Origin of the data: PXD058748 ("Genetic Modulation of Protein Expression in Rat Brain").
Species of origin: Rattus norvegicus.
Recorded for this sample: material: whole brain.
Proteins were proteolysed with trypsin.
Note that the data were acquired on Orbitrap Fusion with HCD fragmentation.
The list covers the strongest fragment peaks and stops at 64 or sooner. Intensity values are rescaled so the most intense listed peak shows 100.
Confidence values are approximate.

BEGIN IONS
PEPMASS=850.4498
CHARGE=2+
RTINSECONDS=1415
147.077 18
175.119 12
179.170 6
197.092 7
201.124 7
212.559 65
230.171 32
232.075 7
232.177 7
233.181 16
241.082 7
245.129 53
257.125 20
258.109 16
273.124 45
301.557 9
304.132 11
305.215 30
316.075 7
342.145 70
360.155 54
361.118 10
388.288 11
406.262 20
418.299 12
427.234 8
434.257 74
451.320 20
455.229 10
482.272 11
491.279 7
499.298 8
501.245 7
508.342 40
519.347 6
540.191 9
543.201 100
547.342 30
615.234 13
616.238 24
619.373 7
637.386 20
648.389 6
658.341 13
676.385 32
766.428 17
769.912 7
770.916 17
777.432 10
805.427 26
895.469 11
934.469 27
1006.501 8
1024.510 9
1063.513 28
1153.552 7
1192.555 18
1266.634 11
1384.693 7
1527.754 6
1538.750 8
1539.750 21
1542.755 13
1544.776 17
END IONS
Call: [TMTpro]-ELEEEEEGK[TMTpro]
Confidence in the match: 0.99
Calculated monoisotopic mass: 1698.8809 Da | Bonds covered: 8 of 8 | Protein match: Phosducin-like protein 3 (Pdcl3, Q4KLJ8) | Measured neutral mass: 1698.885 Da | Order not shown by the fragments: none
Matched peaks:
  305.215 cleaved tag
  406.262 a1
  434.257 b1
  451.320 y1
  508.342 y2
  519.347 a2
  547.342 b2
  619.373 y3-H2O
  637.386 y3
  648.389 a3
  676.385 b3
  766.428 y4
  777.432 a4
  805.427 b4
  895.469 y5
  934.469 b5
  1006.501 y6-H2O
  1024.510 y6
  1063.513 b6
  1153.552 y7
  1192.555 b7
  1266.634 y8